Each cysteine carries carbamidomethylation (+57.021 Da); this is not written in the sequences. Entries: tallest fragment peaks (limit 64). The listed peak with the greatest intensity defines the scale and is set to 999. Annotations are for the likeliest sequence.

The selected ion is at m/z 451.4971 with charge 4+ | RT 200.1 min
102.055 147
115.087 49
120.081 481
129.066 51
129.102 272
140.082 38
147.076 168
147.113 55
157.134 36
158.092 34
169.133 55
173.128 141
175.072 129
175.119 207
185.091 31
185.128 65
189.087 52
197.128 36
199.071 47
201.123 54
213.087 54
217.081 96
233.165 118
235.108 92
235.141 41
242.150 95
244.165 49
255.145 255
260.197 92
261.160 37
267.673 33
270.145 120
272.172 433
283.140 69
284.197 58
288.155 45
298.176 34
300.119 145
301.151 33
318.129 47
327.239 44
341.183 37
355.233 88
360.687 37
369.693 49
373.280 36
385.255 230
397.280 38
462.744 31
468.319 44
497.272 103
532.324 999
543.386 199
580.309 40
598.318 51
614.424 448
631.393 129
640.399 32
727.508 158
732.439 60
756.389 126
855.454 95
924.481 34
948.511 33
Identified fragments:
| m/z | ion |
|---|---|
| 175.119 | y1 |
| 272.172 | y2 |
| 385.255 | y3 |
| 532.324 | y4 |
| 631.393 | y5 |
| 732.439 | y6 |
| 948.511 | y8 |
| 301.151 | b3 |
| 497.272 | b5 |
| 598.318 | b6 |
| 756.389 | b8 |
| 855.454 | b9 |
| 158.092 | y1-NH3 |
| 255.145 | y2-NH3 |
| 283.140 | b3-H2O |
| 580.309 | b6-H2O |
| 341.183 | b7-H2O++ |
| 369.693 | b8-H2O++ |
| 924.481 | b10-H2O |
| 462.744 | b10-H2O++ |
| 169.133 | int. PV-CO |
| 173.128 | int. VT-CO |
| 189.087 | int. SE-CO |
| 197.128 | int. PV |
| 199.071 | int. SE-H2O |
| 201.123 | int. VT |
| 217.081 | int. SE |
| 233.165 | int. FL-CO |
| 261.160 | int. FL |
| 298.176 | int. PVT |
| 300.119 | int. SET-H2O |
| 318.129 | int. SET |
| 102.055 | imm. E |
| 120.081 | imm. F |
Proposed peptide: N[Deamidated]GKPVTTGVSETVFLPR (99%)
Modifications: deamidation on N1 | Molecular formula: C80H131N21O26 | Calculated monoisotopic mass: 1801.9574 Da | Precursor mass error: +1.0 ppm | Intensity explained: 63% | Bonds covered: 11 of 16 | From protein: HLA class II histocompatibility antigen, DR alpha chain (HLA-DRA, P01903) | Protein positions: 149-165 | Species: Homo sapiens | Precursor neutral mass: 1801.959 Da | Residues whose order the peaks leave open: N1-K3, P4-V5, T7-G8, S10-E11

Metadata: Taxon: Homo sapiens. The sample: material: formalin-fixed paraffin-embedded tumor tissue; clinical group: diffuse large B-cell lymphoma; mixed: patient tumor and super-SILAC cell line standard; extract: tryptic peptides, strong anion exchange fractionation. Enzyme used for proteolysis: trypsin. The peptide ions were fragmented by HCD.